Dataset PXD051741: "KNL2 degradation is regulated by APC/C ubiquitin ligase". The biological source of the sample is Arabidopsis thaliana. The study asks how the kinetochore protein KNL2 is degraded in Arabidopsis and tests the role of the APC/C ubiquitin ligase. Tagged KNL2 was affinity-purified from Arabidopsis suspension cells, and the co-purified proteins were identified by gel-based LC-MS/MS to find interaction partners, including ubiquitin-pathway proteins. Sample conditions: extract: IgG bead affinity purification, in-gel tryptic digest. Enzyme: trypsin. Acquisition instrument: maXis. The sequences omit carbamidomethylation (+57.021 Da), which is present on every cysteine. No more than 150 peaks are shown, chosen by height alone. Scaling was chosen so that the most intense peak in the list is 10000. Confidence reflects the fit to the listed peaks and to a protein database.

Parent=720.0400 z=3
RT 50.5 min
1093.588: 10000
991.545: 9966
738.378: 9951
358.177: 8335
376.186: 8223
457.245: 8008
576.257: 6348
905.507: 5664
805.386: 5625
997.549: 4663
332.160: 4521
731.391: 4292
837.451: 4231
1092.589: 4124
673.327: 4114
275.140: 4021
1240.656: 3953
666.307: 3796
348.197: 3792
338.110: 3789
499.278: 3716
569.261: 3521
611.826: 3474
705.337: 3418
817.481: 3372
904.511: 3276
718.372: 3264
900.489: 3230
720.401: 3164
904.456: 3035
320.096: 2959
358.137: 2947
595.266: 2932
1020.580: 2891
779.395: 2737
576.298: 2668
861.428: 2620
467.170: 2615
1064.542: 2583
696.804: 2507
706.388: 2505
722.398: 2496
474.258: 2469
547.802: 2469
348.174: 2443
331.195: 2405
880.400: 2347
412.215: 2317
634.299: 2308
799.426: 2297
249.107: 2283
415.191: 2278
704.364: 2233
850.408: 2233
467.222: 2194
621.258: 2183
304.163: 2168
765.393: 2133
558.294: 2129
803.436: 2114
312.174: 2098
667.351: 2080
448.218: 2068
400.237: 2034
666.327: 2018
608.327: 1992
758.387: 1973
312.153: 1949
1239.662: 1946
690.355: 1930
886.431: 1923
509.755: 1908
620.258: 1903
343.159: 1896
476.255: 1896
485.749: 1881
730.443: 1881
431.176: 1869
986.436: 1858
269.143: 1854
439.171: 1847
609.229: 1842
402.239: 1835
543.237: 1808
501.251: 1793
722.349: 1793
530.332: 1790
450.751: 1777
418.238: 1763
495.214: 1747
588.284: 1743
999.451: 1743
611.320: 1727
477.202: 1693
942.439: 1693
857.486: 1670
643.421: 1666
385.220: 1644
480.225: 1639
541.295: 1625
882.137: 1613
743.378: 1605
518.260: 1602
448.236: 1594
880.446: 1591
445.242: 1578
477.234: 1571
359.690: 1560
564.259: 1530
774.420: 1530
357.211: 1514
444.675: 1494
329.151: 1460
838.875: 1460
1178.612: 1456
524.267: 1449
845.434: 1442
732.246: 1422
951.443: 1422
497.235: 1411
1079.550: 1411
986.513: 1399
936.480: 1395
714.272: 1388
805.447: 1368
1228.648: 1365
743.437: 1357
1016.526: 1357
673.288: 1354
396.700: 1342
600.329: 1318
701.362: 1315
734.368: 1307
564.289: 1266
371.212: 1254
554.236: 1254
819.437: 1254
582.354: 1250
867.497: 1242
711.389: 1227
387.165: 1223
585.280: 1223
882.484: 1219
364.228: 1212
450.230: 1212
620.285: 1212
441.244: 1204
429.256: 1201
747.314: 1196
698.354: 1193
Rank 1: GVEPPAEEAALPPPPTSVPFR 90%
Monoisotopic mass: 2157.1106 Da; Bond coverage: 7 of 20; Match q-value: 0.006; Measured neutral mass: 2157.098 Da; Stretches of unproven order: G1-A9, T16-R21
Assigned peaks:
706.39,y6
803.44,y7
900.49,y8
450.75,y8^2+
997.55,y9
499.28,y9^2+
547.80,y10^2+
880.40,b9
951.44,b10
1064.54,b11
882.48,y8-H2O
731.39,y14-NH3^2+
Probable co-eluting peptide: SLFTSSSSILLER, 2+, precursor 720.39. Ions: y2 304.16, y4 530.33, y6 730.44, y7 817.48, y8 904.51, y9 991.55, y10 1092.59, y11 1239.66